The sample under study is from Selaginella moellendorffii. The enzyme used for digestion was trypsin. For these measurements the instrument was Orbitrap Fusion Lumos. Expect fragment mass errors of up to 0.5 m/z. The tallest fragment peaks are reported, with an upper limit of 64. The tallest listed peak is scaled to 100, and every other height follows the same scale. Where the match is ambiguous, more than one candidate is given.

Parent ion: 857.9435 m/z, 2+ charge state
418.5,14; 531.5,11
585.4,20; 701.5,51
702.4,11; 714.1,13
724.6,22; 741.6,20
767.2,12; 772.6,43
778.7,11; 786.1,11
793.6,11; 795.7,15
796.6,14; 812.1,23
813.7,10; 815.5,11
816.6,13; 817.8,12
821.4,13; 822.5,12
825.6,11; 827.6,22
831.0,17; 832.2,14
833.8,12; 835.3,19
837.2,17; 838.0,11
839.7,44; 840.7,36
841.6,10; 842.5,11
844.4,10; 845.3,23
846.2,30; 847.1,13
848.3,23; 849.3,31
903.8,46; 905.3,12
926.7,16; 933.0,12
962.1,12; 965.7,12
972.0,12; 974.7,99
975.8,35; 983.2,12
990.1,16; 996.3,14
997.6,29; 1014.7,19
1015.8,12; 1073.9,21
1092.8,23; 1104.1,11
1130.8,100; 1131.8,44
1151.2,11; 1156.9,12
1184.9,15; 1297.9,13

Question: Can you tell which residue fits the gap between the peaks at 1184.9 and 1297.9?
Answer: Observed 113.0, residue mass 113.1, matched to leucine or isoleucine (L/I).

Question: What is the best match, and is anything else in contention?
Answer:
1) IDENIGVAMAGIIADGR - 0.99

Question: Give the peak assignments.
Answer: y4 (418.5), y5 (531.5), b5 (585.4), y7 (701.5), y7 M+1 (702.4), b7-NH3 (724.6), b7 (741.6), y8 (772.6), b8-NH3 (795.7), p-H2O^2 (849.3), y9 (903.8), b9-NH3 (926.7), y10 (974.7), y10 M+1 (975.8), b10 (1014.7), b10 M+1 (1015.8), y11 (1073.9), y12 (1130.8), y12 M+1 (1131.8), b12 (1184.9), b13 (1297.9)

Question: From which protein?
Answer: Proteasome subunit alpha type (SELMODRAFT_158876, D8SW69), residues 66 to 82.

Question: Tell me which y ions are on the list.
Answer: y4, y5, y7, y8, y9, y10, y11 and y12.

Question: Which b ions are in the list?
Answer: b5, b7, b10, b12 and b13.